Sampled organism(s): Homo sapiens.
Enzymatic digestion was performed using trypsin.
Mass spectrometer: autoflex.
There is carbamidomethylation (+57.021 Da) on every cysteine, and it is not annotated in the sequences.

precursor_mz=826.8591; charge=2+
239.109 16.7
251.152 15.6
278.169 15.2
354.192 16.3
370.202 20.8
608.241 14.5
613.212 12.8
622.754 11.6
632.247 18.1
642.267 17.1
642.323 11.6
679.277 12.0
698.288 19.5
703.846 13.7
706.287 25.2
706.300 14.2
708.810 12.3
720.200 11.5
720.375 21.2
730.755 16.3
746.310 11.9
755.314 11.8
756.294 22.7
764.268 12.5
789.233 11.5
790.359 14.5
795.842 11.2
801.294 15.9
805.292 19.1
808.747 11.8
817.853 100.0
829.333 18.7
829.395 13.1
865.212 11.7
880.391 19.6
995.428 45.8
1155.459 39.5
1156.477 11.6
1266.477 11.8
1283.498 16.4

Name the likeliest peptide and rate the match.
QLQQCDCQNSLMK
Reliability: almost certain, 99%

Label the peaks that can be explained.
370.202 = b3, 642.267 = y10^2, 706.287 = y11^2, 720.375 = y6, 755.314 = b6-H2O, 756.294 = b6-NH3, 817.853 = precursor-H2O^2, 880.391 = y7, 995.428 = y8, 1155.459 = y9, 1266.477 = y10-NH3, 1283.498 = y10

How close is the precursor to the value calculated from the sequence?
Computed m/z 826.8631, giving -4.8 ppm error.

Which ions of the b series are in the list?
b3.

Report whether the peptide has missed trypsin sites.
No.

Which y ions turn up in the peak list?
y6, y7, y8, y9, y10 and y11.